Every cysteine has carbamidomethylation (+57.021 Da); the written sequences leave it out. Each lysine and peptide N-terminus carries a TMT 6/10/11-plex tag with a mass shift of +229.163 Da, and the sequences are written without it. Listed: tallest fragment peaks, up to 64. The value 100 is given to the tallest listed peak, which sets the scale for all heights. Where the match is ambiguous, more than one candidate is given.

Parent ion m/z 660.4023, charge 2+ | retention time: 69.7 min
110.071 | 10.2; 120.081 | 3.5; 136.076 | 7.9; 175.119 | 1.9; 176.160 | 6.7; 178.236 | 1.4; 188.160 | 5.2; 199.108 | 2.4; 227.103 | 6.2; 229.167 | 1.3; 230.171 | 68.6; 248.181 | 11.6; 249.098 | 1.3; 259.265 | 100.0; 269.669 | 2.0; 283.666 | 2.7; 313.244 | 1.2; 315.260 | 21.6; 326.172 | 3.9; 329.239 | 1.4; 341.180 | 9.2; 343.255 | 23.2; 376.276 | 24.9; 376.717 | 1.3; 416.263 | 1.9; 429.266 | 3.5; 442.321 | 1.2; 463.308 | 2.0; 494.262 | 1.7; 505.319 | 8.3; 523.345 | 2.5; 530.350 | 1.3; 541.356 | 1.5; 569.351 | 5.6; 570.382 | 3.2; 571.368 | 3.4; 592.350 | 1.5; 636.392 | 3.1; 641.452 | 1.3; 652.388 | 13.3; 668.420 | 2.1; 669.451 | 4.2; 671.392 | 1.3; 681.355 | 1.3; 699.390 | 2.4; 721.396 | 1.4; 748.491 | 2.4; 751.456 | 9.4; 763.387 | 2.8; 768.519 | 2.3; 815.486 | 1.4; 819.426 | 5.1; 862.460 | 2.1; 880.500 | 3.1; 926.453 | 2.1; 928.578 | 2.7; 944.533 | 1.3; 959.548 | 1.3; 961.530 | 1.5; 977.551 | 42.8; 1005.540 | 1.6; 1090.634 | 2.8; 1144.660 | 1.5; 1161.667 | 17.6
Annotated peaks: 376.28 y1 +K, 505.32 y2 +E, 652.39 y3 +F, 751.46 y4 +V, 880.50 y5 +E, 977.55 y6 +P, 343.26 b1 +L, 569.35 b3 +PE, 668.42 b4 +V, 815.49 b5 +F, 944.53 b6 +E, 959.55 y6-18, 315.26 a1, 541.36 a3, 326.17 internal PEV, 120.08 imm. F, 230.17 intact tag
Plausible peptides:
1. LPEVFEK | 0.99
PTMs: only the fixed ones
Elemental formula: C57[13C]8H104N10[15N]2O16
Share of listed intensity explained: 48%
Bond coverage: 6 of 6
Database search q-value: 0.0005
Source protein: Phosphopentomutase (drm, P46353)
Location: 311-317
Stretches of unproven order: none

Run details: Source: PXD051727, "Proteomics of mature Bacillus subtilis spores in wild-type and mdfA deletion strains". The sample was sourced from Bacillus subtilis PY79. Recorded for this sample: strain: PY79; material: mature spores; extract: high pH reversed-phase peptide fraction; fraction: 5. The proteins were cleaved with trypsin. The spectra were recorded on Orbitrap Fusion.